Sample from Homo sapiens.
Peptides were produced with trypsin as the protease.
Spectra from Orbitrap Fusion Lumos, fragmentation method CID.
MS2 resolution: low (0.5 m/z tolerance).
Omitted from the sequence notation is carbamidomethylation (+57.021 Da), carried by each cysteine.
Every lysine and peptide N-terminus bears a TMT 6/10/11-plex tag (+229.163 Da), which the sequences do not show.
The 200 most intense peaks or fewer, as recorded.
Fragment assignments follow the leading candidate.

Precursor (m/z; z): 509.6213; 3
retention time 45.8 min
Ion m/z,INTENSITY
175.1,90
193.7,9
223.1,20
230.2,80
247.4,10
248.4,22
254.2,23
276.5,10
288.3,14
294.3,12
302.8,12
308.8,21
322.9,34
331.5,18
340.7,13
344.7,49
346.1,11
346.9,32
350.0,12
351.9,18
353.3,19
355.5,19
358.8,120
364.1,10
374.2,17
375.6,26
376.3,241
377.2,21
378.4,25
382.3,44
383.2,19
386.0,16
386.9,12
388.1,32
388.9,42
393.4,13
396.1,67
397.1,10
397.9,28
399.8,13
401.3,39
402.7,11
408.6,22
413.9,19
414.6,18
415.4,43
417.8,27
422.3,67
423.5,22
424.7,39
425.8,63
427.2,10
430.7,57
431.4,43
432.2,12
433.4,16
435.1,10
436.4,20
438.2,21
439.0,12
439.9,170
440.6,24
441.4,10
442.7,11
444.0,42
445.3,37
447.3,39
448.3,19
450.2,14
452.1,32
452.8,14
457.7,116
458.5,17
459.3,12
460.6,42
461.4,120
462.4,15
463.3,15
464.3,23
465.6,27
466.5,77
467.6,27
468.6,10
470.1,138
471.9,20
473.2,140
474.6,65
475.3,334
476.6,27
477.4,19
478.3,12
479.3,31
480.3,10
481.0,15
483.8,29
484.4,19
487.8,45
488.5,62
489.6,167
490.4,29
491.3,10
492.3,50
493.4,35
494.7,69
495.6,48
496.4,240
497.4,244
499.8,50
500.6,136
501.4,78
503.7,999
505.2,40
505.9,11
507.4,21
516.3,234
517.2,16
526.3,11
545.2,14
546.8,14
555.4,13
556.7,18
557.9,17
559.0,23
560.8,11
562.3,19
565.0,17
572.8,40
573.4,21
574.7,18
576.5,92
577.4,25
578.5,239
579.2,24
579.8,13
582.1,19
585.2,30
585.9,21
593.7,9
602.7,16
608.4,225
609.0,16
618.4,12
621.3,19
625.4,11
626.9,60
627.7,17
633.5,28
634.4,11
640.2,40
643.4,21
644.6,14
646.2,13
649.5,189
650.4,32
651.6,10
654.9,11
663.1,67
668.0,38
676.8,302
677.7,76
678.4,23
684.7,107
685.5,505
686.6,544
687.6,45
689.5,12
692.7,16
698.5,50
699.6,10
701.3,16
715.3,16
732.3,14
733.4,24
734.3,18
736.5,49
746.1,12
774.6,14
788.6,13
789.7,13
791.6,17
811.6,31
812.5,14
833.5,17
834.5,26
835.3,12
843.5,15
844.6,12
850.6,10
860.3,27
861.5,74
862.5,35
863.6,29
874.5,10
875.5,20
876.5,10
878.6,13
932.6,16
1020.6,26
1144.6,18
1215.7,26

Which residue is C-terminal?
K, that is, lysine.

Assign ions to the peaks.
376.3 is y1, 507.4 is y2, 578.5 is y3, 649.5 is y4, 736.5 is y5, 473.2 is b2, 439.9 is b6 2+, 475.3 is b7 2+, 1020.6 is b8, 576.5 is b9 2+, 445.3 is a2, 503.7 is parent-H2O 3+, 377.2 is y1 isotope, 650.4 is y4 isotope

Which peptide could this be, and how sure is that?
1. RSGNFSAAMK (very high)

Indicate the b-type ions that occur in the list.
b2, b6, b7, b8 and b9.

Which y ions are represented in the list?
y1, y2, y3, y4 and y5.